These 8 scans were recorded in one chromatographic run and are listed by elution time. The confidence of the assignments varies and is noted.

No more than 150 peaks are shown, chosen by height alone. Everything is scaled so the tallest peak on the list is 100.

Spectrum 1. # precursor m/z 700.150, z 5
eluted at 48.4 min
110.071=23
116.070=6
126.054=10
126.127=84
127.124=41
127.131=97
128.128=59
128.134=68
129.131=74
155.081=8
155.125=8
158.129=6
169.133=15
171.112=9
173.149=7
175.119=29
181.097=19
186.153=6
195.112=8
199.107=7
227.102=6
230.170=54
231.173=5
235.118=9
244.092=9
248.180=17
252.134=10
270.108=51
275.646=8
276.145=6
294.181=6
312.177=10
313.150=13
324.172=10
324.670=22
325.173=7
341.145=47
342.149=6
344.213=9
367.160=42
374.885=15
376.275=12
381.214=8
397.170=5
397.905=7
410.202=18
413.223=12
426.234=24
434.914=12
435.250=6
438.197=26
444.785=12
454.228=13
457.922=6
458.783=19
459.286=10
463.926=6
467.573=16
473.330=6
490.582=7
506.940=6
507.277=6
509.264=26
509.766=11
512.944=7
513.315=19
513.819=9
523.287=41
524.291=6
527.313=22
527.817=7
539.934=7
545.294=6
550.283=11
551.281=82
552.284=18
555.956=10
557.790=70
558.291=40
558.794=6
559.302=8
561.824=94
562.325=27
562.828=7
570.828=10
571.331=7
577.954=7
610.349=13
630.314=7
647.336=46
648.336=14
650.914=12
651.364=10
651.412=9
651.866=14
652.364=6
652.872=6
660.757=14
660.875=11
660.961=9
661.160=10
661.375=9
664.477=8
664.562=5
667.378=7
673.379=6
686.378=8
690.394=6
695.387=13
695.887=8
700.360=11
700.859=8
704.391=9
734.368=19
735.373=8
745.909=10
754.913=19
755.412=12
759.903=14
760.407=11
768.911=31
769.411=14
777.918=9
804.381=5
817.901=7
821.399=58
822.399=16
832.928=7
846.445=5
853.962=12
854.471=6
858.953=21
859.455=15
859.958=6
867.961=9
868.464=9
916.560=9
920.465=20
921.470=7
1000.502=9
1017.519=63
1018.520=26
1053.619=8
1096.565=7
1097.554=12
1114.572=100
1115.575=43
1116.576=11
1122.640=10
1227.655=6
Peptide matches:
1. (+229.16)-NSQK(+229.16)HS(+79.97)PTSEPTPPGDALPPVSSPHTHR, 0.95
What each peak is: y(1) at 175.119, y(2) at 312.177, y(3) at 413.223, y(4) at 550.283, y(4)(2+) at 275.646, y(5) at 647.336, y(5)(2+) at 324.172, y(6) at 734.368, y(7) at 821.399, y(8) at 920.465, y(9) at 1017.519, y(9)(2+) at 509.264, y(10) at 1114.572, y(10)(2+) at 557.790, y(11) at 1227.655, y(16)(2+) at 832.928, b(1) at 344.213, b(3) at 559.302, b(4) at 916.560, b(4)(2+) at 458.783, b(5) at 1053.619, b(5)(2+) at 527.313, b(10)(2+) at 817.901, b(11)(3+) at 577.954, y(5)-NH3 at 630.314, y(7)-NH3 at 804.381, y(9)-NH3 at 1000.502, y(10)-H2O at 1096.565, y(10)-NH3 at 1097.554, b(6)-H3PO4 at 1122.640, b(6)-H3PO4(2+) at 561.824, b(7)-H3PO4(2+) at 610.349, b(8)-H3PO4(2+) at 660.875, b(9)-H3PO4(2+) at 704.391, b(10)-H3PO4(2+) at 768.911, b(12)-H3PO4(2+) at 867.961, int. PG at 155.081, int. PT-CO at 171.112, int. PT-H2O at 181.097, int. PP at 195.112, int. PT at 199.107, int. EP at 227.102, int. PH at 235.118, int. GDA at 244.092, int. PPG at 252.134, int. PGD at 270.108, int. PPV at 294.181, int. PGDA at 341.145, int. PPGD at 367.160, int. PPVS at 381.214, int. PPGDA at 438.197, int. PGDAL at 454.228, int. PPGDAL at 551.281, imm H at 110.071, whole tag at 230.170, reporter ion at 126.127, reporter ion at 127.124, reporter ion at 127.131, reporter ion at 128.128, reporter ion at 128.134, reporter ion at 129.131, whole tag iso1 at 231.173, y(4)(2+) iso1 at 276.145, int. PGDA iso1 at 342.149, b(4)(2+) iso1 at 459.286, y(9)(2+) iso1 at 509.766, b(5)(2+) iso1 at 527.817, int. PPGDAL iso1 at 552.284, y(10)(2+) iso1 at 558.291, y(10)(2+) iso2 at 558.794, b(6)-H3PO4(2+) iso1 at 562.325, b(6)-H3PO4(2+) iso2 at 562.828, y(5) iso1 at 648.336, b(8)-H3PO4(2+) iso1 at 661.375, y(6) iso1 at 735.373, b(10)-H3PO4(2+) iso1 at 769.411, y(7) iso1 at 822.399, b(12)-H3PO4(2+) iso1 at 868.464, y(8) iso1 at 921.470, y(9) iso1 at 1018.520, y(10) iso1 at 1115.575, y(10) iso2 at 1116.576

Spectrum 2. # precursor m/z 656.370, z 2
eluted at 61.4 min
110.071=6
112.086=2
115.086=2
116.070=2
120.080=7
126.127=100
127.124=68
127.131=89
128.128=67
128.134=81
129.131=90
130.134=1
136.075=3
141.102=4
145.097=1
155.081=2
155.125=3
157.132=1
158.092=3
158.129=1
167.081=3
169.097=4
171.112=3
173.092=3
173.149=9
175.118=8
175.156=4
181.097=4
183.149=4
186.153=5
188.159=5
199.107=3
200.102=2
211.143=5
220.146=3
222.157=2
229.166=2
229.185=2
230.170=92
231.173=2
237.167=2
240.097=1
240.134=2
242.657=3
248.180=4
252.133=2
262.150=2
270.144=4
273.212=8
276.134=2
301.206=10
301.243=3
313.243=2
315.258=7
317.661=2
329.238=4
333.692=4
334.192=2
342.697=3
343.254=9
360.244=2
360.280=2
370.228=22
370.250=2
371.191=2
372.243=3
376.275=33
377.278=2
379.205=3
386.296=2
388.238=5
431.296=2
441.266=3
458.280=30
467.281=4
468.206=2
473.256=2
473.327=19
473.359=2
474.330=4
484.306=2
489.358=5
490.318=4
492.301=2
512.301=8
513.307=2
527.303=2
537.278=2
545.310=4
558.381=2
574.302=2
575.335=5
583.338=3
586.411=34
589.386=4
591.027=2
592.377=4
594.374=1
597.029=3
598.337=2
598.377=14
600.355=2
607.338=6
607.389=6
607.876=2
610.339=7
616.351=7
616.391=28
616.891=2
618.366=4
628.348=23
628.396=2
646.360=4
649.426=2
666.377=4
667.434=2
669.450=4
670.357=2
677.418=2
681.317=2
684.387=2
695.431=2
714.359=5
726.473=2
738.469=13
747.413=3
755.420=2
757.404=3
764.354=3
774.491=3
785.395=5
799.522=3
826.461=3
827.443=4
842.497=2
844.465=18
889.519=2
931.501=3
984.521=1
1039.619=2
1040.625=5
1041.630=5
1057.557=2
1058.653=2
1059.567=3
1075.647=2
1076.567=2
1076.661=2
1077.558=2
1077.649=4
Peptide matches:
1. (+229.16)-LDST(+79.97)PLK(+229.16), 0.98
What each peak is: y(1) at 376.275, y(2) at 489.358, y(3) at 586.411, b(1) at 343.254, b(2) at 458.280, b(3) at 545.310, y(4)-H3PO4 at 669.450, b(3)-H2O at 527.303, b(4)-H3PO4 at 628.348, a(1) at 315.258, whole tag at 230.170, reporter ion at 126.127, reporter ion at 127.124, reporter ion at 127.131, reporter ion at 128.128, reporter ion at 128.134, reporter ion at 129.131, reporter ion at 130.134, whole tag iso1 at 231.173, y(1) iso1 at 377.278

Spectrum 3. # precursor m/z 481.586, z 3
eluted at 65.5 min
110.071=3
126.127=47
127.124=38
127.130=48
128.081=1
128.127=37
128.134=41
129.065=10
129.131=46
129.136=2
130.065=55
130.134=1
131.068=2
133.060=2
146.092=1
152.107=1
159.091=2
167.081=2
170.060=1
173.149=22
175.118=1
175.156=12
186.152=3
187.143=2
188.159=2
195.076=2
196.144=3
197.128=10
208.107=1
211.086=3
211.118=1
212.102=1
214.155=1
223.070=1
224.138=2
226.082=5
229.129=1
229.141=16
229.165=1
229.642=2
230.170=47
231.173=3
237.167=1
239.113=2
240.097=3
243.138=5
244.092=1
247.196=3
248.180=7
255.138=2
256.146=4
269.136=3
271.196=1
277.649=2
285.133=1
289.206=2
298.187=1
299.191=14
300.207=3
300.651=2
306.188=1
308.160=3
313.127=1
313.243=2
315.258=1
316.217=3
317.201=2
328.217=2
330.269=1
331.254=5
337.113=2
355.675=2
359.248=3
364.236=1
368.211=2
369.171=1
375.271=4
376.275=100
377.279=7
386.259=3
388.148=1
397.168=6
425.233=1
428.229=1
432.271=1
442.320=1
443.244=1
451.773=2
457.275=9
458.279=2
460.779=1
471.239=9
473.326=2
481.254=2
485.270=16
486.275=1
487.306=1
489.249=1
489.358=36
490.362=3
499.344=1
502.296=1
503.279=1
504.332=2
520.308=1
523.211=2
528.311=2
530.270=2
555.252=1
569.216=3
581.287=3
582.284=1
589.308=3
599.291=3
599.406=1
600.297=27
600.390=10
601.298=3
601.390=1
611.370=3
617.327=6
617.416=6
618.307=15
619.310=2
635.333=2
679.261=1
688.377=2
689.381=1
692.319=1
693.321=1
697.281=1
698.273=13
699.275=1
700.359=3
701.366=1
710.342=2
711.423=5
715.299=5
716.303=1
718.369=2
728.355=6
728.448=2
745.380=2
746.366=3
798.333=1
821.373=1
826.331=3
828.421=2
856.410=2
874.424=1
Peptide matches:
1. (+229.16)-S(+79.97)WDQQIK(+229.16), 0.99
What each peak is: y(1) at 376.275, y(2) at 489.358, y(3) at 617.416, b(1) at 397.168, b(3) at 698.273, b(4) at 826.331, y(1)-NH3 at 359.248, y(3)-H2O at 599.406, y(3)-NH3 at 600.390, y(4)-NH3 at 728.448, b(2)-H3PO4 at 485.270, b(3)-H3PO4 at 600.297, b(4)-H3PO4 at 728.355, b(5)-H3PO4 at 856.410, a(1) at 369.171, a(2) at 555.252, a(4) at 798.333, int. DQ at 244.092, imm W at 159.091, whole tag at 230.170, reporter ion at 126.127, reporter ion at 127.124, reporter ion at 127.130, reporter ion at 128.127, reporter ion at 128.134, reporter ion at 129.131, reporter ion at 129.136, reporter ion at 130.134, whole tag iso1 at 231.173, y(1) iso1 at 377.279, b(2)-H3PO4 iso1 at 486.275, y(2) iso1 at 490.362, b(3)-H3PO4 iso1 at 601.298, y(3)-NH3 iso1 at 601.390, b(3) iso1 at 699.275

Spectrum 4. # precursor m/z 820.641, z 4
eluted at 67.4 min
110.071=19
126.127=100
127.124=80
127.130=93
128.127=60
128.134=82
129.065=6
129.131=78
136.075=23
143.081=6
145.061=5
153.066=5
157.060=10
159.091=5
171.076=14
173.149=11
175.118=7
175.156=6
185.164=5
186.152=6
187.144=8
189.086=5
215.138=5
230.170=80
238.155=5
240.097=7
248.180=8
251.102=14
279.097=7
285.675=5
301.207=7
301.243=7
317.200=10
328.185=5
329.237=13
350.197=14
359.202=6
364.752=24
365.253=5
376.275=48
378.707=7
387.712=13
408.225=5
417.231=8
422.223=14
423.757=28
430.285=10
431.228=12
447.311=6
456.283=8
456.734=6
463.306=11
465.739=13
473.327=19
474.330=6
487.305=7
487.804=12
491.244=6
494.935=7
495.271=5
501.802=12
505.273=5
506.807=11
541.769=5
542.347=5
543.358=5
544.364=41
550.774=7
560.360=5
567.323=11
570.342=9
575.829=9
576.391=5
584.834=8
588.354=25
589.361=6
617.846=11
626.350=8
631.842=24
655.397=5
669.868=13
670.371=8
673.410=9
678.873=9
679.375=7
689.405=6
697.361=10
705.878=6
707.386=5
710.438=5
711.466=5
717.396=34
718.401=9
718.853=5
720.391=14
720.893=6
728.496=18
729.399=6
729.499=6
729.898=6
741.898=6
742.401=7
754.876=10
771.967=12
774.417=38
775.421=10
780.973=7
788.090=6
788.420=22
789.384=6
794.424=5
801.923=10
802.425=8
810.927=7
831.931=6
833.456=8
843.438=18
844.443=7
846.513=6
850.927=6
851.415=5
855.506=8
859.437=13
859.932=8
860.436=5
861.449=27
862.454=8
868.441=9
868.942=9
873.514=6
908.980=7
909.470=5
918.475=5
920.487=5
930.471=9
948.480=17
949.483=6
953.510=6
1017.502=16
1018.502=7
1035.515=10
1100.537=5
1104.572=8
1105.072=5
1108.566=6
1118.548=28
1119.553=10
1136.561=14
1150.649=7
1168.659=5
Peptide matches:
1. (+229.16)-VTGTEGSSSTLVDY(+79.97)TSTSSTGGS(+79.97)PVRK(+229.16), 0.20
2. (+229.16)-VTGTEGSSSTLVDYTSTSS(+79.97)TGGS(+79.97)PVRK(+229.16), 0.20
3. (+229.16)-VTGTEGSSSTLVDYTSTS(+79.97)STGGS(+79.97)PVRK(+229.16), 0.15
4. (+229.16)-VTGTEGSSSTLVDYTS(+79.97)TSSTGGS(+79.97)PVRK(+229.16), 0.15
Localization is not certain.
What each peak is under the best match: y(1) at 376.275, y(4) at 728.496, y(4)(2+) at 364.752, y(7)(2+) at 505.273, b(1) at 329.237, b(2) at 430.285, b(3) at 487.305, b(4) at 588.354, b(5) at 717.396, b(6) at 774.417, b(7) at 861.449, b(8) at 948.480, b(9) at 1035.515, b(10) at 1136.561, y(4)-NH3 at 711.466, y(7)-H3PO4(2+) at 456.283, y(8)-H3PO4(2+) at 506.807, b(4)-H2O at 570.342, b(7)-H2O at 843.438, b(8)-H2O at 930.471, b(9)-H2O at 1017.502, b(10)-H2O at 1118.548, a(1) at 301.243, a(4) at 560.360, a(5) at 689.405, a(7) at 833.456, a(8) at 920.487, a(10) at 1108.566, int. LVD at 328.185, imm Y at 136.075, whole tag at 230.170, reporter ion at 126.127, reporter ion at 127.124, reporter ion at 127.130, reporter ion at 128.127, reporter ion at 128.134, reporter ion at 129.131, y(4)(2+) iso1 at 365.253, b(4) iso1 at 589.361, b(5) iso1 at 718.401, y(4) iso1 at 729.499, b(6) iso1 at 775.421, b(7)-H2O iso1 at 844.443, b(7) iso1 at 862.454, b(8) iso1 at 949.483, b(9)-H2O iso1 at 1018.502, b(10)-H2O iso1 at 1119.553

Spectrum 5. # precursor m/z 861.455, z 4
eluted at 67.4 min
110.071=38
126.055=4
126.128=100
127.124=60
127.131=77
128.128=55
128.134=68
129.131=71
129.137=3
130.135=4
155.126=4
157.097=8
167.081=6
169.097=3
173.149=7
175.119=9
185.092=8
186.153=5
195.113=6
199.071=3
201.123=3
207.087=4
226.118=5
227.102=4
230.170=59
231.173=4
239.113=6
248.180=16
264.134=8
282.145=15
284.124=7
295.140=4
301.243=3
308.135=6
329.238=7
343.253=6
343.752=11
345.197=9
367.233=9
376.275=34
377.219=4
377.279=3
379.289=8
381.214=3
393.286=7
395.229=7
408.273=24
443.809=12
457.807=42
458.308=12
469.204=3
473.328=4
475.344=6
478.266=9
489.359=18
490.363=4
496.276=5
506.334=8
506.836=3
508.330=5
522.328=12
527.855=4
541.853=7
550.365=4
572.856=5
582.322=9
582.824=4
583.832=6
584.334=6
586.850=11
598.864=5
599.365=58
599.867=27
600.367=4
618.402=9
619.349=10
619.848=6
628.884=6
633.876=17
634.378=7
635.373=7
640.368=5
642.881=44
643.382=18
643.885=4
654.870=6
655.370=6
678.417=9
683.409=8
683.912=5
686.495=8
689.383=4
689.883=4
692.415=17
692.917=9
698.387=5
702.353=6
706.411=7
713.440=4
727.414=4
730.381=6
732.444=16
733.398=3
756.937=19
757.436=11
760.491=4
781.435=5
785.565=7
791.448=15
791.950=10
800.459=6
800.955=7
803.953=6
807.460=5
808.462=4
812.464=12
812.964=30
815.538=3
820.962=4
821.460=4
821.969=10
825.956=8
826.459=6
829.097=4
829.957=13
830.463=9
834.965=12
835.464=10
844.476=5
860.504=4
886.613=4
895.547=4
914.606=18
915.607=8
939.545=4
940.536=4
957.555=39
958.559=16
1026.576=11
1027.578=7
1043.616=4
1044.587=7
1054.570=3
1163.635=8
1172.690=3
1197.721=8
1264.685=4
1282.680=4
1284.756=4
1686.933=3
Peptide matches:
1. (+229.16)-VK(+229.16)VEPADSVESSPPSITHS(+79.97)PQNELK(+229.16), 0.95
What each peak is: y(1) at 376.275, y(2) at 489.359, y(3) at 618.402, y(4) at 732.444, y(6) at 957.555, b(1) at 329.238, b(2) at 686.495, b(2)(2+) at 343.752, b(3) at 785.565, b(3)(2+) at 393.286, b(4) at 914.606, b(4)(2+) at 457.807, b(5)(2+) at 506.334, b(6)(2+) at 541.853, b(7) at 1197.721, b(7)(2+) at 599.365, b(8) at 1284.756, b(8)(2+) at 642.881, b(9)(2+) at 692.415, b(10)(2+) at 756.937, b(11)(2+) at 800.459, b(12) at 1686.933, y(6)-H2O at 939.545, y(6)-NH3 at 940.536, y(7)-H3PO4 at 1026.576, y(8)-H3PO4 at 1163.635, y(8)-H3PO4(2+) at 582.322, y(9)-H3PO4 at 1264.685, y(10)-H3PO4(2+) at 689.383, y(12)-H3PO4(2+) at 781.435, y(13)-H3PO4(2+) at 829.957, b(8)-H2O(2+) at 633.876, b(9)-H2O(2+) at 683.409, b(11)-H2O(2+) at 791.448, b(12)-H2O(2+) at 834.965, a(1) at 301.243, a(4) at 886.613, int. SP-CO at 157.097, int. SP-H2O at 167.081, int. PA at 169.097, int. SP at 185.092, int. PP at 195.113, int. SI at 201.123, int. PQ at 226.118, int. EP at 227.102, int. TH at 239.113, int. SPP-H2O at 264.134, int. SPP at 282.145, int. PAD at 284.124, int. PPSI at 395.229, int. PQNE at 469.204, int. PPSIT at 496.276, imm H at 110.071, whole tag at 230.170, reporter ion at 126.128, reporter ion at 127.124, reporter ion at 127.131, reporter ion at 128.128, reporter ion at 128.134, reporter ion at 129.131, reporter ion at 129.137, reporter ion at 130.135, whole tag iso1 at 231.173, y(1) iso1 at 377.279, b(4)(2+) iso1 at 458.308, y(2) iso1 at 490.363, b(5)(2+) iso1 at 506.836, y(8)-H3PO4(2+) iso1 at 582.824, b(7)(2+) iso1 at 599.867, b(7)(2+) iso2 at 600.367, b(8)-H2O(2+) iso1 at 634.378, b(8)(2+) iso1 at 643.382, b(8)(2+) iso2 at 643.885, b(9)-H2O(2+) iso1 at 683.912, y(10)-H3PO4(2+) iso1 at 689.883, b(9)(2+) iso1 at 692.917, b(10)(2+) iso1 at 757.436, b(11)-H2O(2+) iso1 at 791.950, b(11)(2+) iso1 at 800.955, y(13)-H3PO4(2+) iso1 at 830.463, b(12)-H2O(2+) iso1 at 835.464, b(4) iso1 at 915.607, y(6) iso1 at 958.559, y(7)-H3PO4 iso1 at 1027.578

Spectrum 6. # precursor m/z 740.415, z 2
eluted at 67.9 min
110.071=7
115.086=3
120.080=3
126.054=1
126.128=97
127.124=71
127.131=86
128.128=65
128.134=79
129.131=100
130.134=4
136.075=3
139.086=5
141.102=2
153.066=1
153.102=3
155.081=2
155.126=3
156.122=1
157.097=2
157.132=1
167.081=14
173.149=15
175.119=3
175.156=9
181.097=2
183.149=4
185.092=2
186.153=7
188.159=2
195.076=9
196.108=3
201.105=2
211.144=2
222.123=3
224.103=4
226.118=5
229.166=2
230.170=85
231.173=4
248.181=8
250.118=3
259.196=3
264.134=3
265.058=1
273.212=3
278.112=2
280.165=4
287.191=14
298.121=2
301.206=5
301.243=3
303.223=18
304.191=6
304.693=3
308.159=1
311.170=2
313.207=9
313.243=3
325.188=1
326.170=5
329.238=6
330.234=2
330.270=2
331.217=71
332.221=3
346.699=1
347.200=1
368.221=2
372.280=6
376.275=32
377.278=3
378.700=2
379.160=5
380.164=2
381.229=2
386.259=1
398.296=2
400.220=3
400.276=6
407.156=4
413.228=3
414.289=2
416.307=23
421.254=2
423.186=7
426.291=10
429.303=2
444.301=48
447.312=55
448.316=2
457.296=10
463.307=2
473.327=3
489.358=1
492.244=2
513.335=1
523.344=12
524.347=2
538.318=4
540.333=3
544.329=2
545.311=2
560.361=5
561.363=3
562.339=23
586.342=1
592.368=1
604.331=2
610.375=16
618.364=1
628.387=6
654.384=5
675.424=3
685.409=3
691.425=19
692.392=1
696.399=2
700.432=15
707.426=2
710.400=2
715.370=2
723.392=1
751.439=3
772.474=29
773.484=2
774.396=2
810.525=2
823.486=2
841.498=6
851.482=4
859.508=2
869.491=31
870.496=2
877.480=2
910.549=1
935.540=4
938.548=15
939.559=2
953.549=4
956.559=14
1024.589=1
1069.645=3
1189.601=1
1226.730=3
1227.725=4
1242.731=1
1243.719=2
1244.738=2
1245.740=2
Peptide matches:
1. (+229.16)-TLPS(+79.97)PIDAK(+229.16), 0.95
What each peak is: y(1) at 376.275, y(2) at 447.312, y(3) at 562.339, y(4) at 675.424, y(5) at 772.474, b(1) at 331.217, b(2) at 444.301, y(2)-H2O at 429.303, y(3)-H2O at 544.329, y(3)-NH3 at 545.311, y(6)-H3PO4 at 841.498, y(6)-H3PO4(2+) at 421.254, y(7)-H3PO4 at 938.548, b(2)-H2O at 426.291, b(3)-H2O at 523.344, b(4)-H3PO4 at 610.375, b(5)-H3PO4 at 707.426, b(7)-H3PO4 at 935.540, a(1) at 303.223, a(2) at 416.307, precursor-H3PO4(2+) at 691.425, int. LP-CO at 183.149, int. LP at 211.144, int. PS(+79.97) at 265.058, int. PID at 326.170, whole tag at 230.170, reporter ion at 126.128, reporter ion at 127.124, reporter ion at 127.131, reporter ion at 128.128, reporter ion at 128.134, reporter ion at 129.131, reporter ion at 130.134, whole tag iso1 at 231.173, b(1) iso1 at 332.221, y(1) iso1 at 377.278, y(2) iso1 at 448.316, b(3)-H2O iso1 at 524.347, y(5) iso1 at 773.484, y(7)-H3PO4 iso1 at 939.559

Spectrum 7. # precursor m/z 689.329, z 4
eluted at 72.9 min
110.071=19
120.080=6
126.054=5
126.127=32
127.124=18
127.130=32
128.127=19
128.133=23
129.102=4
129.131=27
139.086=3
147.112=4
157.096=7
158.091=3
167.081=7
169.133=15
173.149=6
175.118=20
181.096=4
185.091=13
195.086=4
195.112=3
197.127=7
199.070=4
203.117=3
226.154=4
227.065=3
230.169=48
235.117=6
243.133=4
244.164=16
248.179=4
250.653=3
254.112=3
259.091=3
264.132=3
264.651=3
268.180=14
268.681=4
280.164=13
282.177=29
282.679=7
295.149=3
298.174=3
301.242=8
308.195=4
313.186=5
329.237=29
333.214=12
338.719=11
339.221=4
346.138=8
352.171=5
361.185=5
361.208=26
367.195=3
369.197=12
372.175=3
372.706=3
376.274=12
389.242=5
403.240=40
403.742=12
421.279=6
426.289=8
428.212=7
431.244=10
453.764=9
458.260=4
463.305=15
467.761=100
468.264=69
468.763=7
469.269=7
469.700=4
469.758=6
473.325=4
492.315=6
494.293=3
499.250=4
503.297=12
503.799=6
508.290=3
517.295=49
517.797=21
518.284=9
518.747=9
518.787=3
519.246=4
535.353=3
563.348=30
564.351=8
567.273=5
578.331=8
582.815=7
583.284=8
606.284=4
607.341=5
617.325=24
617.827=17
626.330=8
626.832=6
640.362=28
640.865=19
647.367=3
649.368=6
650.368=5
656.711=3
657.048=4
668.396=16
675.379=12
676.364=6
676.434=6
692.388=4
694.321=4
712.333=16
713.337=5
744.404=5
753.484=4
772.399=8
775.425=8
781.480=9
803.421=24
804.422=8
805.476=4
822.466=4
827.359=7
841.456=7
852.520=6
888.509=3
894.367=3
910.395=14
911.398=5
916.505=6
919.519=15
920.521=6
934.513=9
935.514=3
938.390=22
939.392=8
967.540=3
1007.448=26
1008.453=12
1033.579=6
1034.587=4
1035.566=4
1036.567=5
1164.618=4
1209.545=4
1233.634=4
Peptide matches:
1. (+229.16)-VPHLEEVMSPVTTPT(+79.97)DEDVGHR, 0.90
2. (+229.16)-VPHLEEVMSPVTT(+79.97)PTDEDVGHR, 0.05
Localization is not certain.
What each peak is under the best match: y(1) at 175.118, y(3) at 369.197, y(6) at 712.333, y(7) at 827.359, b(1) at 329.237, b(2) at 426.289, b(3) at 563.348, b(3)(2+) at 282.177, b(4) at 676.434, b(4)(2+) at 338.719, b(5) at 805.476, b(5)(2+) at 403.240, b(6) at 934.513, b(6)(2+) at 467.761, b(7) at 1033.579, b(7)(2+) at 517.295, b(8) at 1164.618, b(8)(2+) at 582.815, b(9)(2+) at 626.330, y(1)-NH3 at 158.091, y(2)-NH3 at 295.149, y(3)-NH3 at 352.171, y(6)-H2O at 694.321, y(8)-H3PO4 at 910.395, y(9)-H3PO4 at 1007.448, y(11)-H3PO4 at 1209.545, b(6)-H2O at 916.505, b(7)-H2O(2+) at 508.290, b(9)-H2O at 1233.634, b(9)-H2O(2+) at 617.325, a(1) at 301.242, a(3) at 535.353, int. VG-CO at 129.102, int. VG at 157.096, int. SP-H2O at 167.081, int. PV-CO at 169.133, int. SP at 185.091, int. GH at 195.086, int. PV at 197.127, int. PH at 235.117, int. LE at 243.133, int. EE at 259.091, int. PVT-H2O at 280.164, int. PVT at 298.174, int. LEE at 372.175, int. PHLEE at 606.284, imm H at 110.071, whole tag at 230.169, reporter ion at 126.127, reporter ion at 127.124, reporter ion at 127.130, reporter ion at 128.127, reporter ion at 128.133, reporter ion at 129.131, b(3)(2+) iso1 at 282.679, b(4)(2+) iso1 at 339.221, b(5)(2+) iso1 at 403.742, b(6)(2+) iso1 at 468.264, b(6)(2+) iso2 at 468.763, b(6)(2+) iso3 at 469.269, b(7)(2+) iso1 at 517.797, b(3) iso1 at 564.351, b(9)-H2O(2+) iso1 at 617.827, b(9)(2+) iso1 at 626.832, y(6) iso1 at 713.337, y(8)-H3PO4 iso1 at 911.398, b(6) iso1 at 935.514, y(9)-H3PO4 iso1 at 1008.453, b(7) iso1 at 1034.587

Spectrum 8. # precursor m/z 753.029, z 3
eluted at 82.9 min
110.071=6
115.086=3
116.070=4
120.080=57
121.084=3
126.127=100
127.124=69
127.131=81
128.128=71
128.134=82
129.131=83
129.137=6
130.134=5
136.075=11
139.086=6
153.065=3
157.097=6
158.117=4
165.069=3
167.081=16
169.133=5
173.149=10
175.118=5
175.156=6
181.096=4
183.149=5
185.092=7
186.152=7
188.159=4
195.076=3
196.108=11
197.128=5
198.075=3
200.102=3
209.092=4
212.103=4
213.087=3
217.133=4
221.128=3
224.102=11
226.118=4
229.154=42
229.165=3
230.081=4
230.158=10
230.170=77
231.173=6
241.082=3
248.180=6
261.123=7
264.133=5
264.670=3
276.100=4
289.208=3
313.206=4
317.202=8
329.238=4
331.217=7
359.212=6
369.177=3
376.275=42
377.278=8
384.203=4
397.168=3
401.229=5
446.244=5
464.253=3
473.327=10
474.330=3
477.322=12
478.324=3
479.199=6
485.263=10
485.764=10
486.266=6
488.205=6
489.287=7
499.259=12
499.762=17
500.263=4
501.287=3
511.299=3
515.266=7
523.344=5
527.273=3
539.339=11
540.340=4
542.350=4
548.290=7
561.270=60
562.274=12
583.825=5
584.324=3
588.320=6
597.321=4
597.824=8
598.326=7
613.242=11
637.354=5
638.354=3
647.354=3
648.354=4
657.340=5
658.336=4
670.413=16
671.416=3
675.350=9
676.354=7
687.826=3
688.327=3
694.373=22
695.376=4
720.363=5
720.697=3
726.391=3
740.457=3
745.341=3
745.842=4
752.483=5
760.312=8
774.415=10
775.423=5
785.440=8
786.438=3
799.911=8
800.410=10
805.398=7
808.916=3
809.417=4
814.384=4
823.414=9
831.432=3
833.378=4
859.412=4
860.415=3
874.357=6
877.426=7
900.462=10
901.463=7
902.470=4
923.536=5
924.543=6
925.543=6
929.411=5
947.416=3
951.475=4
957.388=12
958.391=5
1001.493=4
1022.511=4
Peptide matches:
1. (+229.16)-TS(+79.97)DFNTFLAQEGC(+57.02)TK(+229.16), 0.95
What each peak is: y(1) at 376.275, y(2) at 477.322, y(3) at 637.354, y(4) at 694.373, y(5) at 823.414, y(6) at 951.475, y(7) at 1022.511, b(1) at 331.217, b(3) at 613.242, b(4) at 760.312, b(5) at 874.357, y(5)-H2O at 805.398, b(3)-H3PO4 at 515.266, b(6)-H3PO4 at 877.426, b(6)-H2O at 957.388, precursor-H3PO4(3+) at 720.363, imm F at 120.080, whole tag at 230.170, reporter ion at 126.127, reporter ion at 127.124, reporter ion at 127.131, reporter ion at 128.128, reporter ion at 128.134, reporter ion at 129.131, reporter ion at 129.137, reporter ion at 130.134, imm F iso1 at 121.084, whole tag iso1 at 231.173, y(1) iso1 at 377.278, y(2) iso1 at 478.324, y(3) iso1 at 638.354, y(4) iso1 at 695.376, precursor-H3PO4(3+) iso1 at 720.697, b(6)-H2O iso1 at 958.391

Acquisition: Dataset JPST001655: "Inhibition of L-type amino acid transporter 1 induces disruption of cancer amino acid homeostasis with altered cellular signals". Species of origin: Homo sapiens. Experimental condition: material: biliary tract cancer cells; strain: KKU-100; time: 15 min; extract: Fe(III)-IMAC phosphopeptide enrichment. Proteins were subjected to digestion with trypsin. The data come from Q Exactive.